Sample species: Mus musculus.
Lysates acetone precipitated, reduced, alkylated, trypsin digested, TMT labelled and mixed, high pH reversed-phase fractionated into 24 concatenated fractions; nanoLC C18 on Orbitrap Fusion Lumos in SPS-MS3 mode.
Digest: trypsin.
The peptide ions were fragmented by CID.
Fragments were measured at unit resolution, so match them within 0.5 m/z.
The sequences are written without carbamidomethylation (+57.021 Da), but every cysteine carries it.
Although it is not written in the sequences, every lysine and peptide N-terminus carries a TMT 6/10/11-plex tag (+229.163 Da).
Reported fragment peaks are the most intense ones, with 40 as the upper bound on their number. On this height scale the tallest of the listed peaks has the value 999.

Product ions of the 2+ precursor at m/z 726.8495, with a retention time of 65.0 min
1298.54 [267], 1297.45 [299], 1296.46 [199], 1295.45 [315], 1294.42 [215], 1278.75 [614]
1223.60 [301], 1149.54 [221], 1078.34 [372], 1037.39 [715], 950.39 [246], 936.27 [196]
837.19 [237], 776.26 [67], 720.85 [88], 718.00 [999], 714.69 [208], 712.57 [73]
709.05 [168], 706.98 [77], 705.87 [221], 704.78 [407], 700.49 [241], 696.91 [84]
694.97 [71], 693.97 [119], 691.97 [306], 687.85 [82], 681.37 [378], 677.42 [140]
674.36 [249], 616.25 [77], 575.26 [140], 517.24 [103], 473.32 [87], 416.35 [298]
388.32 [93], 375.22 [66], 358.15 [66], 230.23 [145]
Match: WTCCLQAER, near certain, 99%
Theoretical neutral mass: 1451.6852 Da | Error: -0.5 ppm | Bonds covered: 8 of 8 | Observed mass: 1451.684 Da
Explained peaks: precursor-H2O++ (718.00) | y8 (1037.39) | b8 (1278.75) | b6 (1078.34) | b1 (416.35) | b5 (950.39) | b4 (837.19) | b7 (1149.54) | y7 (936.27) | b3 (677.42) | b2 (517.24) | a1 (388.32) | y5 (616.25) | y6 (776.26) | y3 (375.22) | y3-NH3 (358.15)